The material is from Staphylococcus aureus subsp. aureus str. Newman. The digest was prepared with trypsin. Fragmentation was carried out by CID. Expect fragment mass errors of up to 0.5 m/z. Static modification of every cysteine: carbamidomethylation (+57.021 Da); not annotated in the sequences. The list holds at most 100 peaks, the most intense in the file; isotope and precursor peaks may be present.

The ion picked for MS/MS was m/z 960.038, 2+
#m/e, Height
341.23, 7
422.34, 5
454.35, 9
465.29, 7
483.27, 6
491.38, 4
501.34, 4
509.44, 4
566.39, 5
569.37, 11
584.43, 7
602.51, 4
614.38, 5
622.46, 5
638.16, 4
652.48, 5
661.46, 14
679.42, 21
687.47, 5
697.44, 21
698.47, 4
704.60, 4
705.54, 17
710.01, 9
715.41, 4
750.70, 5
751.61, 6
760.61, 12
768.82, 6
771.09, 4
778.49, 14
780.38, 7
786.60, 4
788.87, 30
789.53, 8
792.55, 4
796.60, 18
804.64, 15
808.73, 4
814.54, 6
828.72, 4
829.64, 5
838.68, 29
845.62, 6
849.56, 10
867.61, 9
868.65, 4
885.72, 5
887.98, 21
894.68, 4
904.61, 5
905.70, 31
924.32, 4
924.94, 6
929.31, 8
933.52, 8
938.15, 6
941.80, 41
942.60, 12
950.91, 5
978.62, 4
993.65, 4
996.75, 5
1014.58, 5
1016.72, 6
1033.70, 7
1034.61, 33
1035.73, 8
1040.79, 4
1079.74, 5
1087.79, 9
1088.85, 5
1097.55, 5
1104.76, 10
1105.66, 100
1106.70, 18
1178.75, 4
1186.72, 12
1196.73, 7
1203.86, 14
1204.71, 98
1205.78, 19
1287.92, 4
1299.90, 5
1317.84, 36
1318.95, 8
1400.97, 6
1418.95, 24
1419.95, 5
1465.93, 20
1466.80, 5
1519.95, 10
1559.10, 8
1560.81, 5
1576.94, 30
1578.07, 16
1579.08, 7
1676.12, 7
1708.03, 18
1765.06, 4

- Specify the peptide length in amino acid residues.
  Residue count: 19.

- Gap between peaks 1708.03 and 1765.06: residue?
  For a gap of 57.03, the match is glycine (G), with residue mass 57.02.

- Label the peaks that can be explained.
  m/z 1105.66: y10
m/z 1204.71: y11
m/z 1317.84: y12
m/z 1034.61: y9
m/z 905.70: y8
m/z 1576.94: y15
m/z 838.68: y16²⁺
m/z 1418.95: y13
m/z 697.44: b8-H2O
m/z 887.98: y17²⁺
m/z 1465.93: b15
m/z 1205.78: y11 isotope
m/z 1708.03: b17
m/z 1106.70: y10 isotope
m/z 796.60: b9-H2O
m/z 705.54: y6
m/z 1578.07: y15 isotope
m/z 804.64: y7
m/z 1186.72: y11-H2O or a13
m/z 760.61: y14²⁺
m/z 569.37: y5
m/z 1519.95: y14
m/z 454.35: y4
m/z 867.61: b10-H2O
m/z 1087.79: y10-H2O or a12
m/z 710.01: y13²⁺
m/z 1318.95: y12 isotope
m/z 1035.73: y9 isotope
m/z 584.43: b7-H2O
m/z 1196.73: b13-H2O
m/z 1676.12: y16
m/z 341.23: y3
m/z 1016.72: y9-H2O
m/z 483.27: b6-H2O
m/z 1400.97: y13-H2O
m/z 814.54: b9
m/z 885.72: b10
m/z 1299.90: y12-H2O
m/z 996.75: b11-H2O
m/z 1466.80: b15 isotope
m/z 1014.58: b11
m/z 1419.95: y13 isotope
m/z 868.65: b10-H2O isotope
m/z 501.34: b6
m/z 1765.06: b18
m/z 602.51: b7
m/z 715.41: b8

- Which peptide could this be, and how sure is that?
  * GSVVGTTLVAETVK(+8.01)DLEGK(+8.01) - 99%

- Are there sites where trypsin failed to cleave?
  None.

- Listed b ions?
  b6, b7, b8, b9, b10, b11, b15, b17 and b18.

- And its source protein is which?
  Pyruvate kinase (pyk, Q99TG5), residues 485 to 503.

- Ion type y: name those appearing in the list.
  y3, y4, y5, y6, y7, y8, y9, y10, y11, y12, y13, y14, y15, y16 and y17.